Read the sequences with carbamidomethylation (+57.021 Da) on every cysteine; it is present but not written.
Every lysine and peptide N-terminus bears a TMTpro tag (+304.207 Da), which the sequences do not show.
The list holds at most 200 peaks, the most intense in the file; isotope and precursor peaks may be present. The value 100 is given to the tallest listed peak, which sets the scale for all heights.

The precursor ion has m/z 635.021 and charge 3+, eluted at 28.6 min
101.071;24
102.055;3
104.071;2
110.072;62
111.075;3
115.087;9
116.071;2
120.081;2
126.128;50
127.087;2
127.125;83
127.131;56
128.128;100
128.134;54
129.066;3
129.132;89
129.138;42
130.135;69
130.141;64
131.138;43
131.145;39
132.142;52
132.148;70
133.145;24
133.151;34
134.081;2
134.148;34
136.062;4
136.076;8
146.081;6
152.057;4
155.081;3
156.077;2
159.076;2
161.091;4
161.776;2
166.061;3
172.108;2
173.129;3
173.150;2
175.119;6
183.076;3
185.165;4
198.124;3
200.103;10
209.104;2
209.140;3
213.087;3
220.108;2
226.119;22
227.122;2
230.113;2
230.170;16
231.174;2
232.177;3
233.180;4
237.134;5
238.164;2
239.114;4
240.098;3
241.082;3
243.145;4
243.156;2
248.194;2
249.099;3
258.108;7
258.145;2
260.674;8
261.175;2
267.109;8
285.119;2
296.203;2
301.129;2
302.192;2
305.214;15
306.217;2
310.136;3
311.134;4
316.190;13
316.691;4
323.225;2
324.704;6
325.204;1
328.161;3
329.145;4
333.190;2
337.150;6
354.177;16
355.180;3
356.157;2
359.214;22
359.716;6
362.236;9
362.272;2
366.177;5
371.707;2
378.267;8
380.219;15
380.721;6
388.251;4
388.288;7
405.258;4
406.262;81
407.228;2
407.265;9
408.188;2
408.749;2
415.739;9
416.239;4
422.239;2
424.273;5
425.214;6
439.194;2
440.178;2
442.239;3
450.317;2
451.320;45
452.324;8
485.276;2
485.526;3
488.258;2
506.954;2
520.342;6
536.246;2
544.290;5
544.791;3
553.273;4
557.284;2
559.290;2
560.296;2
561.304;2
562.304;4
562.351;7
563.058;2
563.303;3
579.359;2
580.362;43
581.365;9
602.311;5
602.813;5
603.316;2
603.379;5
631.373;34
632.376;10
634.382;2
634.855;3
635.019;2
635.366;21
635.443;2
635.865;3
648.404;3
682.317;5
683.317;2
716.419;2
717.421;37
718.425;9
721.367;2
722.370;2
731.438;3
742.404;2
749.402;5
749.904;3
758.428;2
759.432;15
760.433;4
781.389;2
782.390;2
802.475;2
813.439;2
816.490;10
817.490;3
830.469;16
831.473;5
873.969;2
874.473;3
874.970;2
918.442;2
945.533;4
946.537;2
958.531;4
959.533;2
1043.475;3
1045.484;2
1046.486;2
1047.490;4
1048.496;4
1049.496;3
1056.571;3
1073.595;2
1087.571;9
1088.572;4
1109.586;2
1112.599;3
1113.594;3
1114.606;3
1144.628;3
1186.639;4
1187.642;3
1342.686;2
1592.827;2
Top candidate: TPQQAQEVHEK
Probability: 99%
Modified residues: only the fixed ones; Cleavages seen: 9 of 10; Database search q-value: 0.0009; Protein: Triosephosphate isomerase (TPI1, P60174); Location: 178-188; Organism: Homo sapiens; Cleavage: one end was not made by the enzyme
Peak assignments: reporter = 128.128, reporter = 129.132, reporter = 127.125, b1 = 406.262, reporter = 132.148, reporter = 130.135, reporter = 130.141, immonium H = 110.072, reporter = 127.131, reporter = 128.134, reporter = 132.142, reporter = 126.128, y1 = 451.320, reporter = 131.138, y2 = 580.362, reporter = 129.138, reporter = 131.145, y3 = 717.421, reporter = 133.151, reporter = 134.148, b3 = 631.373, immonium Q = 101.071, reporter = 133.145, internal PQ = 226.119, y3++ = 359.214, internal PQQ = 354.177, b5 = 830.469, b4 = 759.432, whole tag = 305.214, internal QA = 200.103, y4 = 816.490, b3 isotope = 632.376, y2 isotope = 581.365, y3 isotope = 718.425, b1 isotope = 407.265, b7 = 1087.571, a1 = 378.267, y1 isotope = 452.324, internal HE = 267.109, y2-H2O = 562.351, internal QE = 258.108, internal PQQA = 425.214, y3++ isotope = 359.716, y10++ = 749.402, b5 isotope = 831.473, internal VH = 237.134, internal EVH = 366.177, a3 = 603.379, internal PQQAQE = 682.317, internal HE-CO = 239.114, b7 isotope = 1088.572, b8 = 1186.639, b4 isotope = 760.433, y5 = 945.533, internal PQQAQ = 553.273, internal AQE = 329.145, b6 = 958.531, internal AQE-H2O = 311.134, internal QQA = 328.161, a4 = 731.438, internal PQQ isotope = 355.180, internal QE-H2O = 240.098, immonium H isotope = 111.075, y10++ isotope = 749.904, y4 isotope = 817.490, b8 isotope = 1187.642, internal HE-H2O = 249.099, immonium E = 102.055, internal VH-CO = 209.140, y7 = 1144.628, y6-NH3 = 1056.571, internal PQ-CO = 198.124, b6 isotope = 959.533, y4++ = 408.749, a5 = 802.475, y5 isotope = 946.537, internal QA-CO = 172.108, y6 = 1073.595, internal PQQAQE isotope = 683.317, internal PQ isotope = 227.122, b5-NH3 = 813.439, prec+++ = 635.019, whole tag isotope = 306.217, b4-NH3 = 742.404, internal QE-CO = 230.113

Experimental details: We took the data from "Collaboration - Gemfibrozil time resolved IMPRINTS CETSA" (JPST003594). Biological source: Homo sapiens. Sample conditions: strain: PC3; fraction: 5. The protein sample was treated with trypsin for digestion. The mass spectrometer used was Q Exactive, with HCD as the fragmentation method.